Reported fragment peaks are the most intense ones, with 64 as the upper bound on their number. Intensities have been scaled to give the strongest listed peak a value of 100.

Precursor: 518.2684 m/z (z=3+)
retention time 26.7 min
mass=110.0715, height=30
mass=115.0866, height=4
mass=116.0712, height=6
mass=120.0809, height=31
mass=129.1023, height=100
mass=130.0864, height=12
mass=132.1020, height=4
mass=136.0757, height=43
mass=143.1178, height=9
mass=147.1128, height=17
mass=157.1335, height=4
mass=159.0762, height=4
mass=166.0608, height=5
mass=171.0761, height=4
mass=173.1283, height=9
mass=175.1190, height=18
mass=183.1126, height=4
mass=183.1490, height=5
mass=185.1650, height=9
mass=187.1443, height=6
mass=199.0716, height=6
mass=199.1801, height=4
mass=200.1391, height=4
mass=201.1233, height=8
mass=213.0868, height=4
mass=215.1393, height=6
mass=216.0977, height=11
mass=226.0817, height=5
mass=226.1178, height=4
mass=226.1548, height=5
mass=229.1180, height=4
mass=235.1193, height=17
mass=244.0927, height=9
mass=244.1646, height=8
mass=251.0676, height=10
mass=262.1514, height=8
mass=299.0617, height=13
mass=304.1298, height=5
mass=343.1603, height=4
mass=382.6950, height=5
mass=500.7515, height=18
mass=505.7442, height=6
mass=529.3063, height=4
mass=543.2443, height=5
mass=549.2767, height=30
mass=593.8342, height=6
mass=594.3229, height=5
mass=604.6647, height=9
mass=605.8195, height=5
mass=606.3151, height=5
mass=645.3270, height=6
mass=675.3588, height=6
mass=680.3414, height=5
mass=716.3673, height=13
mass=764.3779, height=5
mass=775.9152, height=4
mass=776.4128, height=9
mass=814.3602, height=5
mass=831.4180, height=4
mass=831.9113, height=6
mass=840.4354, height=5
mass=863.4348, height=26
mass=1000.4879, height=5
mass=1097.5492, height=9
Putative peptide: NEVIPHFAQNVER
Match confidence: very strong, 99%
Other possibilities: n/a
Modified residues: none; Intensity explained: 33%; From protein: ILEI/PANDER domain-containing protein (PMEA_00030315, A0AAU9XUE5); Protein positions: 588-600
Annotation:
ion	m/z
y1	175.1190
y5	645.3270
y6	716.3673
y7	863.4348
y8	1000.4879
y8++	500.7515
y9	1097.5492
y9++	549.2767
y10++	605.8195
b2	244.0927
b3	343.1603
b2-H2O	226.0817
a2	216.0977
imm(H)	110.0715
imm(F)	120.0809

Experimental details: This sample is of Pocillopora acuta origin. Recorded for this sample: material: whole larvae (pool of 10); time: planula larva. The proteins were cleaved with trypsin. For these measurements the instrument was Q Exactive HF and fragmentation was done by HCD.